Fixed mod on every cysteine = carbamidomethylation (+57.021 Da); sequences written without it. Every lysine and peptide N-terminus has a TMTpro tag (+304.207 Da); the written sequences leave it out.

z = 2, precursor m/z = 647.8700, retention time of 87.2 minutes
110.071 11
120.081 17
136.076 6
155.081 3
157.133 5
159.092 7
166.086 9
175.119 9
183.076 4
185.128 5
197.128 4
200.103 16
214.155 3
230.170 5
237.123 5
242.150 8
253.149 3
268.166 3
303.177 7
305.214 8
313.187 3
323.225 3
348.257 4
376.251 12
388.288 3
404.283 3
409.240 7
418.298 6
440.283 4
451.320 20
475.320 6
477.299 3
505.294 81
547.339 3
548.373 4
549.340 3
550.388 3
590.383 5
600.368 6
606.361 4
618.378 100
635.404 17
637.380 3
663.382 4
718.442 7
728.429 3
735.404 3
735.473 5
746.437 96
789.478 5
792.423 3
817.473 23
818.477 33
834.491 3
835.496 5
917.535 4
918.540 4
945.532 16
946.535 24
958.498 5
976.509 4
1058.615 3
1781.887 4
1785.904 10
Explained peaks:
| m/z | ion |
|---|---|
| 120.081 | imm. F |
| 157.133 | int. IA-CO |
| 166.086 | y1 |
| 185.128 | int. IA |
| 200.103 | int. QA |
| 214.155 | int. LQ-CO |
| 237.123 | y2 |
| 242.150 | int. LQ |
| 305.214 | intact tag |
| 313.187 | int. LQA |
| 348.257 | a1 |
| 376.251 | b1 |
| 477.299 | a2 |
| 505.294 | b2 |
| 590.383 | a3 |
| 600.368 | b3-H2O |
| 618.378 | b3 |
| 718.442 | a4 |
| 728.429 | b4-H2O |
| 746.437 | b4 |
| 789.478 | a5 |
| 817.473 | b5 |
| 917.535 | a6 |
| 945.532 | b6 |
| 1058.615 | b7 |
Matches:
#1 AELQAQIAF, probability 99%
Modifications: only the fixed ones
Molecular formula: C53[13C]7H96N12[15N]2O17
Monoisotopic mass: 1293.7253 Da
Mass error: +0.1 ppm
Matched intensity: 63%
Stretches of unproven order: none

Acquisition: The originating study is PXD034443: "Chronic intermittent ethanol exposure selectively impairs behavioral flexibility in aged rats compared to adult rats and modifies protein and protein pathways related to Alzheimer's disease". The sample comes from Rattus norvegicus. Conditions of this sample: material: hippocampus; time: young adult (8 weeks old at start); tmt mix: ethanol gavage and water gavage rats; fraction: 23. Proteolysis: trypsin. MS instrument: Q Exactive HF.